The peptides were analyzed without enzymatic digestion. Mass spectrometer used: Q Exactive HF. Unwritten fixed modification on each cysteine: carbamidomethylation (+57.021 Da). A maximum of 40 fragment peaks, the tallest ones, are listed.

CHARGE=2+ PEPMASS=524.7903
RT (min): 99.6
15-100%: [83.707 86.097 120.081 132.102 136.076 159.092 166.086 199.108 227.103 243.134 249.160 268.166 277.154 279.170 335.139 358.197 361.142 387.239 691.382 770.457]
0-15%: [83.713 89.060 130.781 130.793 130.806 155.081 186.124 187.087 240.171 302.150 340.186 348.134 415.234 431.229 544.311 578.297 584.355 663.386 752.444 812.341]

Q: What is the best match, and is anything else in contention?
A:
1. YLFPGIPEL: 99%

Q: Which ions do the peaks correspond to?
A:
| m/z | ion |
|---|---|
| 86.097 | imm. L/I |
| 120.081 | imm. F |
| 132.102 | y1 |
| 136.076 | imm. Y |
| 155.081 | int. PG |
| 199.108 | int. PE-28 |
| 227.103 | int. PE |
| 243.134 | y2-18 |
| 249.160 | a2 |
| 268.166 | int. PGI |
| 277.154 | b2 |
| 302.150 | int. FPG |
| 340.186 | y3-18 |
| 358.197 | y3 |
| 415.234 | int. LFPG |
| 578.297 | b5 |
| 663.386 | a6 |
| 691.382 | b6 |